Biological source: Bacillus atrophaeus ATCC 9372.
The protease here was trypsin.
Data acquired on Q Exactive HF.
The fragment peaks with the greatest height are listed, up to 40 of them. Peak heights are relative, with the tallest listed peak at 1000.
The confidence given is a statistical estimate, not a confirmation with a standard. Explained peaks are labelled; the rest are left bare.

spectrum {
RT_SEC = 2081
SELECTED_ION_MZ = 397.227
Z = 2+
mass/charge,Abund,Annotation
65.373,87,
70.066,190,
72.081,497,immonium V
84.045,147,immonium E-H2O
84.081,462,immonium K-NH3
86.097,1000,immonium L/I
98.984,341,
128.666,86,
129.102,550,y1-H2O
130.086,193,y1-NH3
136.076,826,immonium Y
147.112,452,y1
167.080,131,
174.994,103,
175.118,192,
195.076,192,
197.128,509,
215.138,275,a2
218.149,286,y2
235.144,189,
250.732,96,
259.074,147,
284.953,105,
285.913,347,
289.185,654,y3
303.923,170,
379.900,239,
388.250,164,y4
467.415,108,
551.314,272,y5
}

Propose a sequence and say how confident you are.
EIYVAAK
Est. probability: 0.90
Other possibilities: ELYVAAK (0.10)

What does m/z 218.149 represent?
The annotation at m/z 218.149 is y2, which stands for the last 2 residues (AK), charge 1+.

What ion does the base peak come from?
Ion: immonium L/I. m/z: 86.097. Corresponds to the immonium ion of leucine or isoleucine.